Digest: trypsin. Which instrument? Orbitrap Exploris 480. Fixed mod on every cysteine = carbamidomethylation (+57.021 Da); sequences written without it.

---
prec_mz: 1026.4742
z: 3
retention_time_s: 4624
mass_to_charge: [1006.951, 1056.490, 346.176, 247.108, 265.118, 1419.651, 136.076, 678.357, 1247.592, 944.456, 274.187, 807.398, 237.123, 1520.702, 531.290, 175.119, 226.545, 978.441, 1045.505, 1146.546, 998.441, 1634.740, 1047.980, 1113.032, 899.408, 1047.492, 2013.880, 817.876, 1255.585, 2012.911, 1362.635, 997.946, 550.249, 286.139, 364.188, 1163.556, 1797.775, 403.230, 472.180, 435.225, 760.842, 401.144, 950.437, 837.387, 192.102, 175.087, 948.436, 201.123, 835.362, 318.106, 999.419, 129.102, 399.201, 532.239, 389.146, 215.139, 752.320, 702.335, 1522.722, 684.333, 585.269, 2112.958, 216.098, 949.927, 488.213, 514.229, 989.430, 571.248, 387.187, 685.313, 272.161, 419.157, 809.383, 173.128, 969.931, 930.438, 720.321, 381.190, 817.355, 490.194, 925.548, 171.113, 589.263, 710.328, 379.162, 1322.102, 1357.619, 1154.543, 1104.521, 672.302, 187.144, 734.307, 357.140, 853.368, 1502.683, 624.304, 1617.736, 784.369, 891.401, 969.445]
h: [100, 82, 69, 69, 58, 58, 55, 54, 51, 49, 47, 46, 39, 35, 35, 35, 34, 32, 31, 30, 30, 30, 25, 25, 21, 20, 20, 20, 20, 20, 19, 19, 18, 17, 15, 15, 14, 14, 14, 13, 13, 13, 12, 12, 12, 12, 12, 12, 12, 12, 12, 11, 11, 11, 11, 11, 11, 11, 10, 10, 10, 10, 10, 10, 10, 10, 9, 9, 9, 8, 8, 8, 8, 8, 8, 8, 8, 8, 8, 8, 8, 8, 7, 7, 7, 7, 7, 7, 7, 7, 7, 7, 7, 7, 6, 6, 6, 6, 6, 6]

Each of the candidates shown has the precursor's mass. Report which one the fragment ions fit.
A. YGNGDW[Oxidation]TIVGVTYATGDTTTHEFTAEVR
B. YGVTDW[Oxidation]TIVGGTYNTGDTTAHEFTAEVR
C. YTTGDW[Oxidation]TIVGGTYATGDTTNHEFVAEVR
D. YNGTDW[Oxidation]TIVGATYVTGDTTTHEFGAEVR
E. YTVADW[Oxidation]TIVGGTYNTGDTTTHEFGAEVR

E (YTVADW[Oxidation]TIVGGTYNTGDTTTHEFGAEVR). Matching the b and y ions to the spectrum gives 4 for A, 3 for B, 5 for C, 16 for D and 35 for E.

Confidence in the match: 0.90
Matched peaks: 136.076 imm(Y), 171.113 int VA, 173.128 int TV-CO, 175.119 y1, 187.144 int TI-CO, 201.123 int TV, 215.139 int TI, 216.098 int NT, 237.123 a2, 247.108 b2-H2O, 265.118 b2, 272.161 int TVA, 274.187 y2, 286.139 int VAD, 318.106 int DW[Oxidation], 346.176 b3-H2O, 364.188 b3, 379.162 int TYN, 387.187 int TVAD, 389.146 int ADW[Oxidation], 401.144 int DW[Oxidation]T-H2O, 403.230 y3, 419.157 int DW[Oxidation]T, 435.225 b4, 488.213 int VADW[Oxidation], 490.194 int ADW[Oxidation]T, 531.290 y5, 532.239 b5-H2O, 550.249 b5, 624.304 y11++, 678.357 y6, 710.328 y13++, 734.307 b6-H2O, 752.320 b6, 760.842 y14++, 807.398 y7, 817.876 y15++, 835.362 b7-H2O, 853.368 b7, 899.408 y16++, 944.456 y8, 948.436 b8-H2O, 949.927 y17++, 950.437 y17++ isotope, 969.445 y18-H2O++, 969.931 y18-NH3++, 978.441 y18++, 997.946 y19-H2O++, 998.441 y19-NH3++, 1006.951 y19++, 1045.505 y9, 1047.492 y20-H2O++, 1047.980 y20-NH3++, 1056.490 y20++, 1104.521 b10-H2O, 1113.032 y21++, 1146.546 y10, 1154.543 y22-H2O++, 1163.556 y22++, 1247.592 y11, 1255.585 y23-H2O++, 1322.102 y24++, 1357.619 y25++, 1362.635 y12, 1419.651 y13, 1502.683 y14-H2O, 1520.702 y14, 1617.736 y15-NH3, 1634.740 y15, 1797.775 y16, 2012.911 y19